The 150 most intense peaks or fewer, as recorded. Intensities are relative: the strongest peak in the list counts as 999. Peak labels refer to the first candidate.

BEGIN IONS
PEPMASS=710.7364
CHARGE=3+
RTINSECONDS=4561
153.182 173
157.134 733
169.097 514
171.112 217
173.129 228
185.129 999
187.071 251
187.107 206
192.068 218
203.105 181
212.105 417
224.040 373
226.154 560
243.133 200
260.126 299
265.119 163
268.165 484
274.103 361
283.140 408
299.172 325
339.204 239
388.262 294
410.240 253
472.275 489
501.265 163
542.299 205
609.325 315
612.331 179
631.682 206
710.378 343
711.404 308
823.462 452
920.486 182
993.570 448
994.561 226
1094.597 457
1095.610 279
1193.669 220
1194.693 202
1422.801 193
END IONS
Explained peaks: {"157.134": "a(2)+", "185.129": "b(2)+", "268.165": "internal PAV", "283.140": "internal ANP", "299.172": "b(3)+", "339.204": "internal PAVA", "410.240": "internal PAVAA", "472.275": "y(4)+", "609.325": "y(5)+", "823.462": "y(7)+", "920.486": "b(11)-NH3+", "993.570": "y(9)+", "1094.597": "y(10)+", "1095.610": "y(10)+ 13C", "1193.669": "y(11)+", "1422.801": "y(14)+"}
Candidates, best first:
1) LANPAVAAASAVTGIITHPKDI (fairly high)
PTMs: none
Elemental formula: C95H160N26O29
Monoisotopic mass: 2129.1845 Da
Precursor error: +1.4 ppm
Backbone bonds with an ion: 9 of 21
Specificity: one end was not made by the enzyme
Residues the ladder does not order: L1-A2, P4-A8, A9-A11, G14-I15, I16-T17, P19-I22

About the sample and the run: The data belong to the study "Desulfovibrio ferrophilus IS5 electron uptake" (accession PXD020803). Species of origin: Desulfovibrio ferrophilus. Sample details: strain: IS5; material: whole cells. The peptides come from proteins digested with trypsin. Instrument of acquisition: Q Exactive HF.